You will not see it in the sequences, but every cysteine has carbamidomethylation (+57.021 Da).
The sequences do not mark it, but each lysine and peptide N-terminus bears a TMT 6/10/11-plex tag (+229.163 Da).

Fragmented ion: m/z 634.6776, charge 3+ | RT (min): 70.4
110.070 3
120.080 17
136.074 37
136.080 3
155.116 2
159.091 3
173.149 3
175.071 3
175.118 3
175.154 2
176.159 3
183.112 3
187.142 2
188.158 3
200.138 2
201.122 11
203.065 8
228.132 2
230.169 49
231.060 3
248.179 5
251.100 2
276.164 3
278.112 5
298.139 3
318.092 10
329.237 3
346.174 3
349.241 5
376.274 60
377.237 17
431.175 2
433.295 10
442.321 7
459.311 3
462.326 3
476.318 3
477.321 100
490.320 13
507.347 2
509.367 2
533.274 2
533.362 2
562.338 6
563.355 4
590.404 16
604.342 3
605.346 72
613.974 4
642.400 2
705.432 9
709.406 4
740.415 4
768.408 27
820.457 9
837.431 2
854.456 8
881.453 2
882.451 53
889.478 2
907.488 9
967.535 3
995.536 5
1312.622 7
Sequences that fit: {"FLDYNLSDDITK": "high"}
Molecular formula: C81[13C]8H138N16[15N]2O27
Theoretical neutral mass: 1901.0188 Da
Bonds covered: 11 of 11
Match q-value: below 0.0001
From protein: Mini-chromosome maintenance complex-binding protein (Mcmbp, Q8R3C0)
Organism: Mus musculus
Measured neutral mass: 1901.011 Da
Order not fixed by the main ion series: none
Peak identities:
mz,ion
477.32,y2+
605.35,b3+
376.27,y1+
882.45,b5+
230.17,whole tag
136.07,imm. Y
768.41,b4+
120.08,imm. F
377.24,b1+
590.40,y3+
490.32,b2+
201.12,int LS
318.09,int SDD
705.43,y4+
907.49,y6+
820.46,y5+
203.07,int SD
854.46,a5+
1312.62,b9+
995.54,b6+
349.24,a1+
278.11,int YN
740.42,a4+
183.11,int LS-H2O
462.33,a2+
231.06,int DD
175.07,int SD-CO
967.54,a6+
459.31,y2-H2O+
200.14,int NL-CO
431.18,int LSDD
228.13,int NL
889.48,y6-H2O+

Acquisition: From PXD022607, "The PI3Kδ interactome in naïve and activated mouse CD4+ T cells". Organism of origin: Mus musculus. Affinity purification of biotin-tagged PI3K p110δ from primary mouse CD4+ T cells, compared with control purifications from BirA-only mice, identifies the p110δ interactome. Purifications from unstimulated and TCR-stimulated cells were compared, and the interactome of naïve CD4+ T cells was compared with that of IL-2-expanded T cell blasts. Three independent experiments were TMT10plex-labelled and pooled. Experimental condition: material: CD4+ T cell blasts; extract: streptavidin affinity purification; mixed: p110δ-AviTag vs control pull-down, unstimulated vs TCR-stimulated. Cleavage enzyme: trypsin. These are HCD spectra acquired on Q Exactive Plus.